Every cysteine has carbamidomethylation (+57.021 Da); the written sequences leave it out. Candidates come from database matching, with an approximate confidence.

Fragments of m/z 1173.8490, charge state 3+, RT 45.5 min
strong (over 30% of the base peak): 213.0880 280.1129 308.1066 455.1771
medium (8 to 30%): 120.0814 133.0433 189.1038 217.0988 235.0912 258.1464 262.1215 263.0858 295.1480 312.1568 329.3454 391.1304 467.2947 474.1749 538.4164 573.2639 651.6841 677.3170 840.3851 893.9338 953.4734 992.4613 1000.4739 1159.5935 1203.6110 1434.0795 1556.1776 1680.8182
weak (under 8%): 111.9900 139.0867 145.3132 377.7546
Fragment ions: y6 (677.3170) | y7 (840.3851) | y8 (953.4734) | y10 (1203.6110) | b2 (308.1066) | b3 (455.1771) | y2-NH3 (258.1464) | a1 (133.0433) | a2 (280.1129) | int(PD) (213.0880) | int(FN) (262.1215) | int(FF) (295.1480) | int(PDV) (312.1568) | int(NM[Oxidation]E) (391.1304) | imm F (120.0814)
Putative peptide: CFFAPDVFNCQAPDTGNM[Oxidation]EVLHLYGSEEQK
Confidence: weak, 60%
Other possibilities: none of these (weak, 40%)
Neutral mass: 3518.525 Da

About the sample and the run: Organism of origin: Homo sapiens. Sample conditions: material: BCL6 immunocomplex gel band; extract: BCL6 immunoprecipitation, in-gel trypsin digest; treatment: bait: BCL6. Proteolysis: trypsin. Recorded with HCD fragmentation (instrument: Orbitrap Fusion Lumos).